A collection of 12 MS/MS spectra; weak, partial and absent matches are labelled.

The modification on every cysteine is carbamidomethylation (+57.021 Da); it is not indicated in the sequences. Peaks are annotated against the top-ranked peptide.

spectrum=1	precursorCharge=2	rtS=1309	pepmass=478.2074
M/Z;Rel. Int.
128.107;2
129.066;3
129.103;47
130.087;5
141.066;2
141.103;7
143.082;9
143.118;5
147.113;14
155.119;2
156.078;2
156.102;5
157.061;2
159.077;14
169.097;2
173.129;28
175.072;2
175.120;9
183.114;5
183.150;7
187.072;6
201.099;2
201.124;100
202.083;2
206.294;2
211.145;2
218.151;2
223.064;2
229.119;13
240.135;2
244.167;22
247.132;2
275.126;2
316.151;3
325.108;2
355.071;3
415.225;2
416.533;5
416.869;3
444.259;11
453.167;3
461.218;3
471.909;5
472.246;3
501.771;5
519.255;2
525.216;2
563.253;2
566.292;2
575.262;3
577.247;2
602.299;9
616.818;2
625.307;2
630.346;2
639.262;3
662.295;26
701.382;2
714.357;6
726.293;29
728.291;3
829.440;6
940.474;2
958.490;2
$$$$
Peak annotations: y1 (147.113), y2 (218.151), y4 (525.216), y5 (639.262), y6 (726.293), b2 (229.119), b3 (316.151), y1-H2O (129.103), y1-NH3 (130.087), y4-CH4SO (461.218), y5-CH4SO (575.262), y6-CH4SO (662.295), a2 (201.124)
Interpretation: DISNCM[+15.9949]AK via the M+1 peak
Conf.: confident, 99%

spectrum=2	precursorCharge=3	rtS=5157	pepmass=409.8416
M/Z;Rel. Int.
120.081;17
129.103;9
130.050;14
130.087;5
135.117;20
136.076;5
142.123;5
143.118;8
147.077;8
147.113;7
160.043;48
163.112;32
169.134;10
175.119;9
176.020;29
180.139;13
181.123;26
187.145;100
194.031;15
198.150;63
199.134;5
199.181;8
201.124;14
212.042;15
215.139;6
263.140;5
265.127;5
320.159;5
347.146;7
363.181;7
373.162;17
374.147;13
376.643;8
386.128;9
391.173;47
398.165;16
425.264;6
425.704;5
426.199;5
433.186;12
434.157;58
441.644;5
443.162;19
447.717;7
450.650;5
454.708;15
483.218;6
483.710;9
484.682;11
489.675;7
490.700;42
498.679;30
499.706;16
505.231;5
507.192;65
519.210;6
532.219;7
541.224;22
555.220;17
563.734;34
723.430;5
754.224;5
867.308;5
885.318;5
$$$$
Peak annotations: no assignments
Interpretation: unknown

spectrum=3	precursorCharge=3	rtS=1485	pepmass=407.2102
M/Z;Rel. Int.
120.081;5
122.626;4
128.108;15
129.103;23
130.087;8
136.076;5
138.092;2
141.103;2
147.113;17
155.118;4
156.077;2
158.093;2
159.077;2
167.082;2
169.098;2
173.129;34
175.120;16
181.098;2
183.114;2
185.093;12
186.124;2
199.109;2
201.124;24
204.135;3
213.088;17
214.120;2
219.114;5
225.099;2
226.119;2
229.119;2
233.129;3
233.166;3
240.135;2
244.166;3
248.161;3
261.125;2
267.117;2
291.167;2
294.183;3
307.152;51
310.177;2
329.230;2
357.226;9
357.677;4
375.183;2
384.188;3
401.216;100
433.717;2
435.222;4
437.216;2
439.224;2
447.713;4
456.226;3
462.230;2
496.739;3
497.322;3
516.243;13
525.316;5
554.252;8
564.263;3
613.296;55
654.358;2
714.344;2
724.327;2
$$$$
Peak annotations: y1 (147.113), y2 (204.135), y3 (291.167), y5 (435.222), y6 (564.263), b3 (357.226), b5 (525.316), b6 (654.358), y1-H2O (129.103), y1-NH3 (130.087), y2-H2O (186.124), a3 (329.230), a5 (497.322)
Interpretation: RSLPAEEGSSGK via the M+2 peak
Conf.: probable, 85%

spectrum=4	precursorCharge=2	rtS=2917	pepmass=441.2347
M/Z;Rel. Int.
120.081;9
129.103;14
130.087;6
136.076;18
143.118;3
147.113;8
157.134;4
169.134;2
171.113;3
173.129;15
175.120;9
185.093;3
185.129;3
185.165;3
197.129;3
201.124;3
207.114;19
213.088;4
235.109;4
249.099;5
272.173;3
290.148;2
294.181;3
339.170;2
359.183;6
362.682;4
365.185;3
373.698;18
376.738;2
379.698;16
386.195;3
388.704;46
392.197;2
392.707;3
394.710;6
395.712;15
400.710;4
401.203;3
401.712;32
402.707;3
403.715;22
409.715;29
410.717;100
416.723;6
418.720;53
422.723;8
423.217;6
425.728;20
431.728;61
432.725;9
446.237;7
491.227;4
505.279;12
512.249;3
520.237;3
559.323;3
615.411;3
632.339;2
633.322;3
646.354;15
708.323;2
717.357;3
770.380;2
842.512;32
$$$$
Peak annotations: y1 (175.120), y4 (446.237), y5 (559.323), y6 (646.354), b2 (235.109), y7-NH3++ (388.704), a2 (207.114), prec-H2O++ (431.728), immonium F (120.081)
Interpretation: SFSISPSR via the M+1 peak
Conf.: unlikely, 30%

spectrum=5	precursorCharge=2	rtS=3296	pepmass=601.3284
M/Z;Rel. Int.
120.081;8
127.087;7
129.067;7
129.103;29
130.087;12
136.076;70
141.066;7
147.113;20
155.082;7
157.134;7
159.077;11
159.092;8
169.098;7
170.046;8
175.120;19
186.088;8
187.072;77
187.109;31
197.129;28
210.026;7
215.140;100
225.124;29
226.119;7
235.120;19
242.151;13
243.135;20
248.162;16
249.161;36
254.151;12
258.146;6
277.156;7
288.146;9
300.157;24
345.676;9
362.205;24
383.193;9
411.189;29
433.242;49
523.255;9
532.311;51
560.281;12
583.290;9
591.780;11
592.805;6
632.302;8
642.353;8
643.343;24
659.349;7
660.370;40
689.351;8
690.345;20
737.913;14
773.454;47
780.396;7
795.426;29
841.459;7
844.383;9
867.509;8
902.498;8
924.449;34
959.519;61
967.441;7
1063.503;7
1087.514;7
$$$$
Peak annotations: y1 (175.120), y6 (660.370), y7 (773.454), y8 (902.498), y9 (959.519), b2 (243.135), b3 (300.157), y6-NH3 (643.343), b2-H2O (225.124), b4-H2O (411.189), a2 (215.140)
Interpretation: Q[+0.9840]LGELLTDGVR
Conf.: confident, 98%

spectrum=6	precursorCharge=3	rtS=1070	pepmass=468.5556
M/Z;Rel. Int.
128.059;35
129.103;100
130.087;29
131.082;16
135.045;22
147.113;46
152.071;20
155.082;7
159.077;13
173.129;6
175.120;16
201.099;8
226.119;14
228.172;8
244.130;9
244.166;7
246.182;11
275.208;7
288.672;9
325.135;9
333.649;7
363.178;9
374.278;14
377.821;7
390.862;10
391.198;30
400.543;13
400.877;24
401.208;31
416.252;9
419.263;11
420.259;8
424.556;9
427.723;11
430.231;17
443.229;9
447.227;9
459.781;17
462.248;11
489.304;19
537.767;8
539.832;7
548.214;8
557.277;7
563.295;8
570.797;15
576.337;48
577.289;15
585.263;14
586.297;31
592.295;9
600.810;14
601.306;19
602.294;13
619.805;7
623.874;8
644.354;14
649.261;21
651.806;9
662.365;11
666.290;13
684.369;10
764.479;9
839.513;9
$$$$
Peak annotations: y1 (147.113), y2 (246.182), y3 (374.278), y4 (489.304), y5 (576.337), y5++ (288.672), y10++ (651.806), y1-H2O (129.103), y1-NH3 (130.087), y2-H2O (228.172)
Interpretation: TM[+31.9898]REDYSDKVK
Conf.: likely, 80%

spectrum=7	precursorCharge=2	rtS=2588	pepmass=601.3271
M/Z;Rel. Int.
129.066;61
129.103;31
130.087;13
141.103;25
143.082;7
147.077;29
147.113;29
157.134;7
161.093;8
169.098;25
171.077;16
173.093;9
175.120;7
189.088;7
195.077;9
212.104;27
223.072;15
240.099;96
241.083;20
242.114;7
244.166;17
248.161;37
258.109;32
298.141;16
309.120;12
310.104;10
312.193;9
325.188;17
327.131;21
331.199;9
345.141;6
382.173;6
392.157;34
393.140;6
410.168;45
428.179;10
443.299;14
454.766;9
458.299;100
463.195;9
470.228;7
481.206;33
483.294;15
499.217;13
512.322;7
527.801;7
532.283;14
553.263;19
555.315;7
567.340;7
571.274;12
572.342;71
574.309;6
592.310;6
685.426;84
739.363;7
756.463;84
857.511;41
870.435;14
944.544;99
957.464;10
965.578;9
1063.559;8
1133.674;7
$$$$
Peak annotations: y1 (147.113), y2 (244.166), y3 (331.199), b2 (258.109), y1-H2O (129.103), y1-NH3 (130.087), b2-H2O (240.099), b2-NH3 (241.083), prec-NH3++ (592.310)
Interpretation: EQYVPPRSPK via the M+1 peak
Conf.: possible, 40%

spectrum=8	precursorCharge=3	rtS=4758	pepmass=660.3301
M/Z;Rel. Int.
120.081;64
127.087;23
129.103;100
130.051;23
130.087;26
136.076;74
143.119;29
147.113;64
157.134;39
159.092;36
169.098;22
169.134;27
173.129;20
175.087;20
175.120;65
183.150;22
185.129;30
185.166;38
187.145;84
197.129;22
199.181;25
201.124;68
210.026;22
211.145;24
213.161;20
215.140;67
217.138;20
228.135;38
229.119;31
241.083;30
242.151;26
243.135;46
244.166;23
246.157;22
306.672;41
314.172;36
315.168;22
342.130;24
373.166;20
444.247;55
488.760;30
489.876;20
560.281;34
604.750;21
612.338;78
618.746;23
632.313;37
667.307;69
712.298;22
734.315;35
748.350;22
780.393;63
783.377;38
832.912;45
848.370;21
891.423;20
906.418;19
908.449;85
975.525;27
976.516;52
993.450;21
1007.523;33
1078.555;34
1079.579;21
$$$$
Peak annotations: y1 (175.120), y15++ (783.377), y16++ (832.912), b4 (315.168)
Interpretation: GTGVVTSVPSDSPDDIAALR plus a sodium ion in place of a proton (+21.982 Da), site not determined
Conf.: unlikely, 30%

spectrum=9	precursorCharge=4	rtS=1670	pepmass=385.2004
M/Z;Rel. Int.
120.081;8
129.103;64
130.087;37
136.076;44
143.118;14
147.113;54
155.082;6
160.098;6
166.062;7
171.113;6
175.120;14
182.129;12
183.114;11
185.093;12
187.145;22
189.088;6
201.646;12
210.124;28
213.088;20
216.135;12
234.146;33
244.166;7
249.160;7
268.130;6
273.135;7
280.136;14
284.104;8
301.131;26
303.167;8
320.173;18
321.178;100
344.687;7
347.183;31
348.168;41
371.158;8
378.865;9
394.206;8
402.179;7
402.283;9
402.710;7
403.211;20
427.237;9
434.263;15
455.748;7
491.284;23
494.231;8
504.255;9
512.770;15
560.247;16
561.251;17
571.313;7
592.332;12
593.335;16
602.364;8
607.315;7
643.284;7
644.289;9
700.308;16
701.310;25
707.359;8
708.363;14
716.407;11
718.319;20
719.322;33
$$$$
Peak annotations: y1 (147.113), y2 (234.146), y3 (321.178), y4 (434.263), b7+++ (273.135), y1-H2O (129.103), y1-NH3 (130.087), y2-H2O (216.135), y3-H2O (303.167), b6-NH3 (701.310), immonium F (120.081)
Interpretation: CRESGKVFHLSSK via the M+3 peak
Conf.: probable, 90%

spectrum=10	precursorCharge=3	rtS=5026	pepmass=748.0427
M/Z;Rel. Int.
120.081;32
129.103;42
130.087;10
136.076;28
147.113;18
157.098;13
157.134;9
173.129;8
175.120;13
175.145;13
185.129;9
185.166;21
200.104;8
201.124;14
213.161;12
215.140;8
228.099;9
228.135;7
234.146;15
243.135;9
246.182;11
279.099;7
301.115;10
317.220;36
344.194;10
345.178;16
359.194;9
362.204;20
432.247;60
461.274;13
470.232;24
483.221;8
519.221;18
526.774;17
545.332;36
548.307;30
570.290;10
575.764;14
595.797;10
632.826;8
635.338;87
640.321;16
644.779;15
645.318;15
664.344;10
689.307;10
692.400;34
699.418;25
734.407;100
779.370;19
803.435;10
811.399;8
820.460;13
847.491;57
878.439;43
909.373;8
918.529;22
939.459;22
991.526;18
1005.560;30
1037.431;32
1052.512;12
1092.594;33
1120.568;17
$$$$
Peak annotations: y1 (147.113), y2 (234.146), y3 (362.204), y4 (461.274), y5 (548.307), y6 (635.338), y7 (734.407), y8 (847.491), y9 (918.529), y10 (1005.560), y11 (1092.594), b2 (157.098), b8 (909.373), b9 (1037.431), b9++ (519.221), b10++ (575.764), y1-NH3 (130.087), y3-H2O (344.194), y3-NH3 (345.178), y7-NH3++ (359.194), b5-H3PO4 (483.221), b8-H3PO4 (811.399), b9-H3PO4 (939.459), b9-H3PO4++ (470.232), b10-H3PO4++ (526.774), b11-H3PO4++ (570.290), b13-H2O++ (689.307), a2 (129.103), int. AI-CO (157.134), int. IS-CO (173.129), int. AI (185.129), int. IV-CO (185.166), int. AQ (200.104), int. IS (201.124), int. IV (213.161), int. VQ (228.135)
Interpretation: GVS[+79.9663]QEKEAQISSAIVSSVQSK
Conf.: probable, 90%

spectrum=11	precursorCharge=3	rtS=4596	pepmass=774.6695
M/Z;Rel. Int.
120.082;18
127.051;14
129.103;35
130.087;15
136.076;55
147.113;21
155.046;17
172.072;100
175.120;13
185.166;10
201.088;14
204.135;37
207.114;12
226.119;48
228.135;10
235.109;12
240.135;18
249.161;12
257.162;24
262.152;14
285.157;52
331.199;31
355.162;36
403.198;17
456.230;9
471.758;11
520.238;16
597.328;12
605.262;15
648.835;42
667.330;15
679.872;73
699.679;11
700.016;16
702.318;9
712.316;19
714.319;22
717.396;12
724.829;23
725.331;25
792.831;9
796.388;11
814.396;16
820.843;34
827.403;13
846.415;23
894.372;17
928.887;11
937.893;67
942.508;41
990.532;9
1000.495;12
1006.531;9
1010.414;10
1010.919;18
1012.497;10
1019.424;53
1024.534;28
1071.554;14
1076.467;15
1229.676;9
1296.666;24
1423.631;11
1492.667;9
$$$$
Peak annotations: y1 (147.113), y2 (204.135), y5 (520.238), y7 (714.319), y8 (827.403), y13 (1423.631), y13++ (712.316), y15++ (820.843), y16++ (894.372), y17++ (937.893), y18++ (1019.424), b2 (172.072), b3 (285.157), y1-H2O (129.103), y1-NH3 (130.087), y17-H2O++ (928.887), y18-H2O++ (1010.414), y18-NH3++ (1010.919), b2-NH3 (155.046), a3 (257.162), int. SF-CO (207.114), int. NL (228.135), int. SF (235.109), immonium F (120.082), immonium Y (136.076)
Interpretation: GNLYSFGCPEYGQLGHNSDGK with a sodium ion in place of a proton (+21.982 Da); the site is not settled
Conf.: probable, 90%

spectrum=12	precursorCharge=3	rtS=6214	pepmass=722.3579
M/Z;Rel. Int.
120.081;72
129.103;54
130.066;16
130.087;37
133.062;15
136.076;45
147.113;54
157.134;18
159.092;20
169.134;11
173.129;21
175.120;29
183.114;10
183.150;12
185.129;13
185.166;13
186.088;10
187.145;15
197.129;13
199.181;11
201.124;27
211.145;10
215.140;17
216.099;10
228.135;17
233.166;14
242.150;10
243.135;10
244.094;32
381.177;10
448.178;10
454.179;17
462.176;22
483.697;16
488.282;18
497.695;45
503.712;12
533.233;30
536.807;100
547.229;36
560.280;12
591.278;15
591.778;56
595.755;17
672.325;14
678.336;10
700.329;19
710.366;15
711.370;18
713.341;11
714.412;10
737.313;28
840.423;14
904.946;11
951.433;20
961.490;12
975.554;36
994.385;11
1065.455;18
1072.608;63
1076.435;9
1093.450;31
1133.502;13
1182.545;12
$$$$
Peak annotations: y1 (147.113), y9 (975.554), y9++ (488.282), y10 (1072.608), y10++ (536.807), y16++ (840.423), y17++ (904.946), y18++ (961.490), b2 (244.094), b9 (994.385), b10 (1093.450), y1-H2O (129.103), y1-NH3 (130.087), b10-NH3 (1076.435), a2 (216.099), int. PPAD (381.177), immonium F (120.081)
Interpretation: DQLEAAQEAVPPADIVFSVK with a potassium ion in place of a proton (+37.956 Da); the site is not settled
Conf.: possible, 40%

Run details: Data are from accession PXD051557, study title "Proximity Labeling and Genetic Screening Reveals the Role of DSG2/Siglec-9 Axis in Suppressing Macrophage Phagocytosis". organism=Homo sapiens. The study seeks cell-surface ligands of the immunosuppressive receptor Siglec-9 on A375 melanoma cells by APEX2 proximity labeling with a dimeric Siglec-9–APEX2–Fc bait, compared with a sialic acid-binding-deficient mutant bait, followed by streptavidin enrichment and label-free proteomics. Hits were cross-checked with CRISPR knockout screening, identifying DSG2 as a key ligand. Sample conditions: strain: A375 melanoma cell line; material: cells; extract: streptavidin enrichment of biotinylated proteins. Protease for the digest: trypsin. These are HCD spectra acquired on Q Exactive.